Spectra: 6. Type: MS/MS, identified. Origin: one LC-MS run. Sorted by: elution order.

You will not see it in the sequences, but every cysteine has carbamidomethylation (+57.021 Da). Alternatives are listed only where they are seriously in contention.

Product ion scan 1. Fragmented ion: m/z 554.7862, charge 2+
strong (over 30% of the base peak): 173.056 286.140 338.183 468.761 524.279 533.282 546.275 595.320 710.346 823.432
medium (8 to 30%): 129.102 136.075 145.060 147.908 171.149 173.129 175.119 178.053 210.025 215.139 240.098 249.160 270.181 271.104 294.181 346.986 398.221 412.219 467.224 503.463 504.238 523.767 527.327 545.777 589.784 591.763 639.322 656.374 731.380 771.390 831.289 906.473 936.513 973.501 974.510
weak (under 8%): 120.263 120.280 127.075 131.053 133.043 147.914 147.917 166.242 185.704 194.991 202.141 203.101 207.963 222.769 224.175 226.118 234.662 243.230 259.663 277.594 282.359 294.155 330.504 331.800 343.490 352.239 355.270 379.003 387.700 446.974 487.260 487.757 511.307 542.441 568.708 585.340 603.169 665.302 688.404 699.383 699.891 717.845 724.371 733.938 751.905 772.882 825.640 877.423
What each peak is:
y(1)	175.119
y(2)	338.183
y(3)	467.224
y(4)	595.320
y(5)	710.346
y(6)	823.432
y(6) 2+	412.219
y(7)	936.513
y(7) 2+	468.761
b(1)	173.056
b(2)	286.140
b(6)	771.390
a(1)	145.060
precursor-H2O 2+	545.777
precursor-NH3 2+	546.275
imm. Y	136.075
Rank 1: (+43.01)-EIIDKEYR, probability 90%
Species: Dehalococcoides mccartyi; Neutral mass: 1107.558 Da

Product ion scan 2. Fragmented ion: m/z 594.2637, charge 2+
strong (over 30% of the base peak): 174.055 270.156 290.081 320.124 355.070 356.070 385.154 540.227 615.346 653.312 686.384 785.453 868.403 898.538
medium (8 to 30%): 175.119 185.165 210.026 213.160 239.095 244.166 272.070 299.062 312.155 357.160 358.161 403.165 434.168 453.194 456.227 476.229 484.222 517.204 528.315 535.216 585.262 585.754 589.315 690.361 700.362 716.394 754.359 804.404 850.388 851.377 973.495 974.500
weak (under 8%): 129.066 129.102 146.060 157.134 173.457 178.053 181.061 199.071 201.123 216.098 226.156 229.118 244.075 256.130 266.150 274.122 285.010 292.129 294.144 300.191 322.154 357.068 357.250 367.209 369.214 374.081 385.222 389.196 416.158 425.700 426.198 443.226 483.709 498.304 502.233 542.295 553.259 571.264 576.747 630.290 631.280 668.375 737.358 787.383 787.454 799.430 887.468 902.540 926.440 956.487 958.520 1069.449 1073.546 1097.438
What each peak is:
y(1)	175.119
y(2)	322.154
y(3)	453.194
y(4)	540.227
y(5)	653.312
y(6)	754.359
y(7)	868.403
b(2)	320.124
b(3)	434.168
b(4)	535.216
y(3)-CH4SO	389.196
y(4)-CH4SO	476.229
y(5)-CH4SO	589.315
y(6)-CH4SO	690.361
y(7)-CH4SO	804.404
y(7)-H2O	850.388
y(7)-NH3	851.377
y(7)-H2O 2+	425.700
y(8)-NH3	1069.449
b(3)-H2O	416.158
b(4)-H2O	517.204
b(5)-H2O	630.290
a(2)	292.129
precursor-H2O 2+	585.262
precursor-NH3 2+	585.754
Rank 1: TW(+31.99)NTISMM(+15.99)R, probability 85%; or another sequence or form, probability 15%
Species: Dehalococcoides mccartyi; Neutral mass: 1186.513 Da

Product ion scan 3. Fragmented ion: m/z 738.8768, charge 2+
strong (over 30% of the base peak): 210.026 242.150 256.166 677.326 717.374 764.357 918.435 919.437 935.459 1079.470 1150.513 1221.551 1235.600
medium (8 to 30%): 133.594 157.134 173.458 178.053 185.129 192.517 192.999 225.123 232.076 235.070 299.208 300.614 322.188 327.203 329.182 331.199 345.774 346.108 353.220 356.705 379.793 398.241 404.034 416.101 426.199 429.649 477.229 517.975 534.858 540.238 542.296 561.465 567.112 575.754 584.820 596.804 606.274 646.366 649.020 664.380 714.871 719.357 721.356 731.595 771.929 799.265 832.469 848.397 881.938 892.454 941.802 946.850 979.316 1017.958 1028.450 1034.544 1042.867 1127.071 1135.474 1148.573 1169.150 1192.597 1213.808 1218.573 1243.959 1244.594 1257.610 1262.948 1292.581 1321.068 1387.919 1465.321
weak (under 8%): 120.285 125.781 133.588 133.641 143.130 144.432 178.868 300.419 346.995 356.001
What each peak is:
y(2)	322.188
y(5)	677.326
y(6)	764.357
y(7)	935.459
y(9)	1148.573
y(10)	1235.600
b(2)	242.150
b(3)	329.182
b(5)	542.296
y(7)-NH3	918.435
y(10)-NH3	1218.573
b(2)-NH3	225.123
b(4)-NH3	426.199
Rank 1: LQSNVK(+43.01)SPEEFR, probability 90%
Species: Dehalococcoides mccartyi; Neutral mass: 1475.739 Da

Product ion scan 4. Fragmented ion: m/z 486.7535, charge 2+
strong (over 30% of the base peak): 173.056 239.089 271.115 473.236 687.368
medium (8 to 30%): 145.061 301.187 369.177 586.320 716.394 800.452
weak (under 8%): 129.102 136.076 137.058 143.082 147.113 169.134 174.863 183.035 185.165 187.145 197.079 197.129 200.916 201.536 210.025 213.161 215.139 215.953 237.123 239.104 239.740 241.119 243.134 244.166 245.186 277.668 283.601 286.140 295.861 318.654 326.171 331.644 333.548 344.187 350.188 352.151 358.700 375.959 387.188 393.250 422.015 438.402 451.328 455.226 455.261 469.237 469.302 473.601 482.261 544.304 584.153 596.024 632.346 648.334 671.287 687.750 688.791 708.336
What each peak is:
y(1)	147.113
y(2)	244.166
y(3)	301.187
y(5)	473.236
y(5) 2+	237.123
y(6)	586.320
y(7)	687.368
y(7) 2+	344.187
y(8)	800.452
b(1)	173.056
b(2)	286.140
b(3)	387.188
y(1)-H2O	129.102
y(5)-H2O	455.226
b(3)-H2O	369.177
b(4)-H2O	482.261
a(1)	145.061
internal-IT-CO	187.145
internal-IT-H2O	197.129
internal-IT	215.139
Rank 1: (+43.01)-EITLGDGPK, probability 90%
Species: Dehalococcoides mccartyi; Neutral mass: 971.492 Da

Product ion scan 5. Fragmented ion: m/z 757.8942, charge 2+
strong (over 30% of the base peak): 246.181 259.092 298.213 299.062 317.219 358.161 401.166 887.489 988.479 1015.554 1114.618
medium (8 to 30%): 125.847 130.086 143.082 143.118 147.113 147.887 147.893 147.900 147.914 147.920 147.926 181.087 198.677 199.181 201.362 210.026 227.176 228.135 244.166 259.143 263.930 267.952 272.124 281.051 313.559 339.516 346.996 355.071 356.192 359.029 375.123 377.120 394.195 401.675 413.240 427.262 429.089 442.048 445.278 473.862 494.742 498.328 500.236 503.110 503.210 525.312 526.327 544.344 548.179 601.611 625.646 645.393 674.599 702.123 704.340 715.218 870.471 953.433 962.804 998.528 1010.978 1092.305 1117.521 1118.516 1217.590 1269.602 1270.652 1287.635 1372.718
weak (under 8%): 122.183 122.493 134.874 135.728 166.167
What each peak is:
y(1)	147.113
y(2)	246.181
y(3)	317.219
y(4)	445.278
y(5)	544.344
y(6)	645.393
y(8)	887.489
y(9)	1015.554
y(10)	1114.618
y(12)	1372.718
b(1)	143.082
b(2)	272.124
b(3)	401.166
b(4)	500.236
b(11)	1269.602
y(1)-NH3	130.086
y(8)-NH3	870.471
y(9)-NH3	998.528
b(8)-H2O	953.433
internal-VQQ	356.192
internal-EEV	358.161
Rank 1: (+43.01)-VEEVQQNTVQAVK, probability 90%
Species: Dehalococcoides mccartyi; Neutral mass: 1513.774 Da

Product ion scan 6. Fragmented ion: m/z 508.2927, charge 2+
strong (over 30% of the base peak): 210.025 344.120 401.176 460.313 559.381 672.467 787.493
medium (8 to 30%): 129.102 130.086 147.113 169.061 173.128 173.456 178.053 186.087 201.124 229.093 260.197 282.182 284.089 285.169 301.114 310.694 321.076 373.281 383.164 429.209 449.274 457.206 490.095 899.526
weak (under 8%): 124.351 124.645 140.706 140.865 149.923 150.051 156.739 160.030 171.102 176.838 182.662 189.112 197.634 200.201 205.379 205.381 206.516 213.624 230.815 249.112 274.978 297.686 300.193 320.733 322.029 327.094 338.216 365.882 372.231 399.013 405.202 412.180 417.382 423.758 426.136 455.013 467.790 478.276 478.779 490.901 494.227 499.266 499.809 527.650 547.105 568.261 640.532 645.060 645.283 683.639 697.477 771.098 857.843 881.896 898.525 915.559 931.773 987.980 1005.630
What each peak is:
y(1)	147.113
y(2)	260.197
y(3)	373.281
y(4)	460.313
y(5)	559.381
y(6)	672.467
y(7)	787.493
y(8)	915.559
b(2)	229.093
b(3)	344.120
b(4)	457.206
y(1)-H2O	129.102
y(1)-NH3	130.086
y(8)-NH3	898.525
y(8)-H2O 2+	449.274
b(3)-NH3	327.094
a(4)	429.209
internal-SI-CO	173.128
internal-SI	201.124
internal-IVS-H2O	282.182
internal-IVS	300.193
Rank 1: (+43.01)-GQDIVSIIK, probability 90%
Species: Dehalococcoides mccartyi; Neutral mass: 1014.571 Da

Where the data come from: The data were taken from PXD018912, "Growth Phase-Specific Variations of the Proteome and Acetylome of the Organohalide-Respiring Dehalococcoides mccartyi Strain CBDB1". Sample from Dehalococcoides mccartyi CBDB1. The study examines how the proteome and the lysine acetylome of the organohalide-respiring bacterium Dehalococcoides mccartyi strain CBDB1 change across growth phases when it grows on 1,2,3-trichlorobenzene. Triplicate cultures were harvested in exponential and stationary phase. A second experiment also covered the inoculum and a control culture without electron acceptor, alongside transcript quantification of reductive dehalogenase genes. Experimental condition: strain: CBDB1; material: cells; medium: carbonate-buffered synthetic medium with acetate, hydrogen and 1,2,3-trichlorobenzene. The protease used was trypsin.